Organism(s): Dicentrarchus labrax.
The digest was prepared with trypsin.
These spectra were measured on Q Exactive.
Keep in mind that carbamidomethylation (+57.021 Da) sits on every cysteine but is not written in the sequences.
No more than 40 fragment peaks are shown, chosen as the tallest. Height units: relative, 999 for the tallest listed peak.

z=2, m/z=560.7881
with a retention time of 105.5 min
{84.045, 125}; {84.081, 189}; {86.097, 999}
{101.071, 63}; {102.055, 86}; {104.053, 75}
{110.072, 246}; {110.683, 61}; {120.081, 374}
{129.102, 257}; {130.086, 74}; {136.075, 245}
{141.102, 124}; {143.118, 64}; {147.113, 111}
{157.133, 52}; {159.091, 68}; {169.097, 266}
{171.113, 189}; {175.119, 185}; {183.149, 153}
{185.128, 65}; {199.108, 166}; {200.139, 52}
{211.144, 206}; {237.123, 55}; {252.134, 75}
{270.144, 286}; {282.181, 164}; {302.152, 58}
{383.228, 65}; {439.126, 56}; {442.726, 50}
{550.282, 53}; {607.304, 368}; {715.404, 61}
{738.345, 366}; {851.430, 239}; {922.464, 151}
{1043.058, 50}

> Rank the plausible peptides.
TPALMGLMMR [confident]

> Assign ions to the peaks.
- 175.12: y1
- 550.28: y4
- 607.30: y5
- 738.35: y6
- 851.43: y7
- 922.46: y8
- 199.11: b2
- 270.14: b3
- 383.23: b4
- 252.13: b3-H2O
- 171.11: a2
- 141.10: int PA-CO
- 157.13: int AL-CO
- 169.10: int PA
- 185.13: int AL
- 282.18: int PAL
- 302.15: int LMG
- 86.10: imm(L/I)
- 104.05: imm(M)

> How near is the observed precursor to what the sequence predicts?
We calculate m/z 560.7874, so the error is +1.2 ppm.

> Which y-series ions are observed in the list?
y1, y4, y5, y6, y7 and y8.

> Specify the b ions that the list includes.
b2, b3 and b4.

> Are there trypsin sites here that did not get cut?
None.